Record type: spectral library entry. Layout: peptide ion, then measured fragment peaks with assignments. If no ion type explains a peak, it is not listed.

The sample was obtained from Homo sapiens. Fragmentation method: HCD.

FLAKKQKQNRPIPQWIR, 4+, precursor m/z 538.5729
120.081 = 86% = Imm-F; 159.092 = 7% = Imm-W; 175.119 = 10% = y1;
200.139 = 7% = internal-AK; 233.165 = 53% = a2; 261.160 = 12% = b2;
350.200 = 6% = y5²⁺; 474.283 = 9% = y3; 484.966 = 4% = b12³⁺;
501.805 = 8% = y16⁴⁺; 502.056 = 9% = y16⁴⁺ isotope; 534.317 = 6% = parent-NH3⁴⁺;
534.568 = 6% = parent-NH3⁴⁺ isotope; 564.666 = 11% = y13³⁺; 590.341 = 6% = y9²⁺;
602.343 = 3% = y4; 607.365 = 13% = y14³⁺; 631.043 = 100% = y15³⁺;
654.370 = 9% = y10²⁺; 668.738 = 36% = y16³⁺; 699.394 = 8% = y5;
718.418 = 8% = y11²⁺; 726.944 = 6% = b12²⁺; 782.448 = 13% = y12²⁺;
846.495 = 14% = y13²⁺
Posterior probability: 0.99

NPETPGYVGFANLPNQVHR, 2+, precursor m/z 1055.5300
175.120 = 14% = y1; 195.077 = 16% = b2-NH3; 212.103 = 25% = b2;
227.103 = 13% = internal-PE; 312.180 = 19% = y2; 341.148 = 22% = b3;
425.168 = 30% = b4-NH3; 442.194 = 62% = b4; 750.400 = 100% = y6;
834.941 = 62% = y15²⁺; 885.462 = 21% = y16²⁺; 1048.558 = 21% = y9;
1252.657 = 66% = y11; 1351.727 = 46% = y12
Posterior probability: 0.99

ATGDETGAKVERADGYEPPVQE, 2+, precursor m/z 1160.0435
258.107 = 8% = y2-H2O; 259.092 = 8% = y2-NH3; 276.118 = 7% = y2;
294.180 = 9% = internal-PPV; 325.186 = 5% = internal-PVQ; 345.139 = 3% = b4;
403.144 = 3% = internal-TGDE; 422.238 = 12% = internal-PPVQ; 455.214 = 3% = y4-NH3;
472.239 = 12% = y4; 551.282 = 3% = y5-H2O; 552.265 = 5% = y5-NH3;
569.291 = 100% = y5; 875.895 = 9% = b17²⁺; 915.420 = 2% = b18-H2O²⁺;
924.420 = 16% = b18²⁺; 972.947 = 4% = b19²⁺; 1022.481 = 7% = b20²⁺;
1389.626 = 5% = y12; 1401.658 = 13% = b14; 1488.699 = 5% = y13;
1616.787 = 4% = y14; 1621.746 = 6% = b16; 1722.786 = 13% = a17;
1732.782 = 4% = b17-H2O; 1733.760 = 3% = b17-NH3; 1744.843 = 3% = y16;
1750.782 = 48% = b17
Posterior probability: 0.99

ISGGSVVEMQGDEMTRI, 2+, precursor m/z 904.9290
201.123 = 18% = b2; 202.082 = 17% = internal-SGG; 258.145 = 11% = b3;
288.202 = 10% = y2; 289.114 = 20% = internal-SGGS; 301.150 = 11% = internal-GGSV;
384.187 = 18% = b5-H2O; 389.250 = 13% = y3; 473.271 = 14% = a6;
483.256 = 20% = b6-H2O; 501.265 = 12% = b6; 520.291 = 18% = y4;
649.333 = 44% = y5; 821.382 = 49% = y7; 932.422 = 11% = y8-NH3;
949.442 = 50% = y8; 1080.481 = 75% = y9; 1191.514 = 13% = y10-H2O;
1209.524 = 100% = y10; 1308.591 = 97% = y11; 1407.658 = 26% = y12;
1608.730 = 10% = y15
Posterior probability: 0.99